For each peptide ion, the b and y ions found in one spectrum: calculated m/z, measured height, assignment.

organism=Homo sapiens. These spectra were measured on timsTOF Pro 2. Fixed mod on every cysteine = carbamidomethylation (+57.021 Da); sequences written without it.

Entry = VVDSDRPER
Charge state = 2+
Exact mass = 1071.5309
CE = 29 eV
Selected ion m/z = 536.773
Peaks
401.203 44% (b4)
401.214 77% (y3)
557.315 100% (y4)
672.331 54% (b6)
672.342 93% (y5)
759.374 30% (y6)
769.384 50% (b7)
874.401 39% (y7)
898.427 14% (b8)
973.470 22% (y8)

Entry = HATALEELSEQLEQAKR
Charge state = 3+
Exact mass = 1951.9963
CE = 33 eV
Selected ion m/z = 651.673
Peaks
209.103 29% (b2)
303.214 24% (y2)
310.151 42% (b3)
372.722 18% (y6(2+))
374.251 35% (y3)
376.682 25% (b7(2+))
381.188 27% (b4)
436.751 40% (y7(2+))
476.740 32% (b9(2+))
494.272 92% (b5)
501.272 17% (y8(2+))
502.310 45% (y4)
541.262 6% (b10(2+))
544.788 25% (y9(2+))
601.330 20% (y10(2+))
623.315 77% (b6)
631.352 55% (y5)
661.833 27% (b12(2+))
665.852 23% (y11(2+))
726.354 9% (b13(2+))
730.373 41% (y12(2+))
744.436 67% (y6)
752.357 100% (b7)
786.915 23% (y13(2+))
790.384 31% (b14(2+))
822.434 9% (y14(2+))
825.902 40% (b15(2+))
865.441 18% (b8)
872.495 99% (y7)
872.957 35% (y15(2+))
908.476 27% (y16(2+))
952.473 4% (b9)
1001.537 22% (y8)
1081.516 12% (b10)
1088.569 36% (y9)
1201.654 14% (y10)
1209.575 14% (b11)
1330.696 30% (y11)
1459.739 16% (y12)

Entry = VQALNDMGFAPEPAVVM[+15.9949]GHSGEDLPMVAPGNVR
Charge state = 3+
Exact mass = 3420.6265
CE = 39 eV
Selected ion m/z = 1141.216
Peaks
526.298 100% (b5)
641.325 57% (b6)
772.366 73% (b7)
940.503 13% (y9)
976.456 61% (b9)
1047.493 50% (b10)
1127.517 63% (b22(2+))
1188.078 15% (y23(2+))
1241.573 24% (b24(2+))
1325.641 70% (y26(2+))
1505.696 28% (y29(2+))

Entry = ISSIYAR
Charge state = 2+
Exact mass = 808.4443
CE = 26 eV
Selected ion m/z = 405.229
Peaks
246.156 14% (y2)
288.155 12% (b3)
409.219 14% (y3)
522.303 26% (y4)
609.336 39% (y5)
696.367 100% (y6)

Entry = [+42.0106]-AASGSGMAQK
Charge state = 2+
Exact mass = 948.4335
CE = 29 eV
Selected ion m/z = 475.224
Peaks
272.124 6% (b3)
275.171 9% (y2)
329.146 6% (b4)
346.208 16% (y3)
416.178 6% (b5)
473.199 5% (b6)
477.249 8% (y4)
534.270 18% (y5)
604.240 7% (b7)
621.302 23% (y6)
675.277 5% (b8)
678.324 100% (y7)
765.356 46% (y8)
836.393 18% (y9)

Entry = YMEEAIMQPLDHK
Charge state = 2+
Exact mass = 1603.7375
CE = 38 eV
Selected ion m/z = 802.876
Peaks
284.172 79% (y2)
295.111 38% (b2)
399.199 54% (y3)
424.154 57% (b3)
512.283 36% (y4)
553.196 41% (b4)
609.336 98% (y5)
624.233 100% (b5)
737.317 71% (b6)
737.394 43% (y6)
868.358 61% (b7)
868.435 100% (y7)
981.519 81% (y8)
996.417 8% (b8)
1052.556 61% (y9)
1181.598 80% (y10)
1310.641 35% (y11)
1321.580 35% (b11)
1458.639 31% (b12)

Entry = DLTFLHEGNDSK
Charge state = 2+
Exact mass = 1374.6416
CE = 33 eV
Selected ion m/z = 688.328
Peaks
234.145 11% (y2)
330.166 44% (b3)
463.215 26% (y4)
477.234 26% (b4)
520.236 54% (y5)
590.318 81% (b5)
649.279 89% (y6)
727.377 37% (b6)
786.338 100% (y7)
856.420 49% (b7)
899.422 68% (y8)
913.441 66% (b8)
1046.490 11% (y9)
1142.511 77% (b10)
1147.538 81% (y10)
1229.543 11% (b11)

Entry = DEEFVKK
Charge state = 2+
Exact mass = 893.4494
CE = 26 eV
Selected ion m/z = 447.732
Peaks
245.077 64% (b2)
275.208 64% (y2)
374.119 63% (b3)
374.276 25% (y3)
521.188 29% (b4)
521.345 100% (y4)
650.387 84% (y5)
748.351 62% (b6)
779.430 56% (y6)